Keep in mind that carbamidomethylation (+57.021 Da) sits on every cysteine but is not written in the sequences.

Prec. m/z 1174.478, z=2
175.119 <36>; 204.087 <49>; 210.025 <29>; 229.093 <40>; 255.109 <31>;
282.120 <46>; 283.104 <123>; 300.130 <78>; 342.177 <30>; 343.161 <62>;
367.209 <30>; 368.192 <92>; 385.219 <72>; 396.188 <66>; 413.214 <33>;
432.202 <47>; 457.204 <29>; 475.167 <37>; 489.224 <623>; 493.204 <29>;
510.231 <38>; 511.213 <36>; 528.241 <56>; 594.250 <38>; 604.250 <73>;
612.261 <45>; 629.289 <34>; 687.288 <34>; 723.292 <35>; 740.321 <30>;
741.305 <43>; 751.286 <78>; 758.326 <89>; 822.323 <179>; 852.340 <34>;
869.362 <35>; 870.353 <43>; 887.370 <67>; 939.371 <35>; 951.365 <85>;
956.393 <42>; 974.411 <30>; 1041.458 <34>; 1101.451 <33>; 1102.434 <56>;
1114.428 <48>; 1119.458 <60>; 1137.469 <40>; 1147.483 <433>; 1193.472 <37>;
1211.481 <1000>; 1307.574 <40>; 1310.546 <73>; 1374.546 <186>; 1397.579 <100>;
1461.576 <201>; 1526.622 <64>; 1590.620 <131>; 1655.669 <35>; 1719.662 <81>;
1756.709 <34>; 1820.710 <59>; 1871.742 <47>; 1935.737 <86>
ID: ANGGIDTEESYPYEAM(ox)DGPCR (0.98)
PTMs: oxidation on M16
Chemical formula: C96H142N26O39S2
Bonds covered: 16 of 20
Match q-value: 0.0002
Neutral mass: 2346.941 Da
Order taken from the database: A1-G4, P19-C20
Ion assignments: 175.119: y1; 432.202: y3; 489.224: y4; 604.250: y5; 751.286: y6; 822.323: y7; 951.365: y8; 1114.428: y9; 1211.481: y10; 1374.546: y11; 1461.576: y12; 1590.620: y13; 1719.662: y14; 1820.710: y15; 1935.737: y16; 300.130: b4; 413.214: b5; 528.241: b6; 629.289: b7; 758.326: b8; 887.370: b9; 974.411: b10; 1137.469: b11; 1397.579: b13; 1526.622: b14; 687.288: y6-CH4SO; 1147.483: y10-CH4SO; 1193.472: y10-H2O; 1310.546: y11-CH4SO; 1655.669: y14-CH4SO; 1756.709: y15-CH4SO; 1871.742: y16-CH4SO; 282.120: b4-H2O; 283.104: b4-NH3; 396.188: b5-NH3; 510.231: b6-H2O; 511.213: b6-NH3; 612.261: b7-NH3; 740.321: b8-H2O; 741.305: b8-NH3; 869.362: b9-H2O; 870.353: b9-NH3; 956.393: b10-H2O; 1119.458: b11-H2O; 385.219: a5; 229.093: internal NGG; 342.177: internal NGGI; 343.161: internal GGID; 475.167: internal DTEE

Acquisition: The origin of the sample is Porites lobata. The sample: material: coral fragment; extract: host S9 post-mitochondrial protein fraction, tryptic digest. The proteins were cleaved with trypsin. Instrument: Q Exactive; fragmentation: HCD.